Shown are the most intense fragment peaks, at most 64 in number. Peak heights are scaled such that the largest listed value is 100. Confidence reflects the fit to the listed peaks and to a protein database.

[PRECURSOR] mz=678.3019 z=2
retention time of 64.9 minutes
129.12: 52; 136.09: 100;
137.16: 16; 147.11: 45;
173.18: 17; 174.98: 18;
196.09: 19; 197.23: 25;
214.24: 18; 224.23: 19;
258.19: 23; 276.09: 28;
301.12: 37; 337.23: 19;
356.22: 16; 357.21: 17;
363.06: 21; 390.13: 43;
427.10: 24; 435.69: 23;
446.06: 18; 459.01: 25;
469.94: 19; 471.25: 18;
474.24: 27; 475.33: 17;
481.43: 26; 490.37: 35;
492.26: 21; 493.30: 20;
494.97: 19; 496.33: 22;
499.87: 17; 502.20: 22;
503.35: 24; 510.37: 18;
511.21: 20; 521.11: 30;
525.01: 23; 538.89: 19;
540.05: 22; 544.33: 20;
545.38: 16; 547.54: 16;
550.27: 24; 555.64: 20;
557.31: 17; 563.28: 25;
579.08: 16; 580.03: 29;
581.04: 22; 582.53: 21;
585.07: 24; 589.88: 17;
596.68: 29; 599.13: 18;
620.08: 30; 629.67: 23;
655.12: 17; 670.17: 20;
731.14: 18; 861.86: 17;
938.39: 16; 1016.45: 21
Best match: QLS(ph)DTNNLNEK, leaning, 65% or QLSDT(ph)NNLNEK, doubtful, 35%
Too few site-determining ions to place the modification firmly.
Source protein: PHO85 cyclin-6 (PCL6, P40038)
Protein positions: 122-132
Observed mass: 1354.589 Da
Annotation (top candidate):
  147.11 y1
  276.09 y2
  390.13 y3
  503.35 y4
  731.14 y6
  474.24 y8^2
  129.12 y1-18
  1016.45 y9-98
  224.23 b2-18
  214.24 a2

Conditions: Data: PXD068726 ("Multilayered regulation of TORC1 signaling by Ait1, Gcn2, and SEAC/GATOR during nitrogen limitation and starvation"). Sample origin: Saccharomyces cerevisiae. Proteins reduced/alkylated (TCEP, iodoacetamide), digested with LysC then trypsin, C18 desalted, phosphopeptides enriched with Ti(IV)-IMAC (flow-through kept for total protein); label-free LC-MS/MS on Orbitrap Fusion Lumos. Enzyme: trypsin. Spectra from Orbitrap Fusion Lumos. The fragment scans are low resolution (about ±0.5 m/z).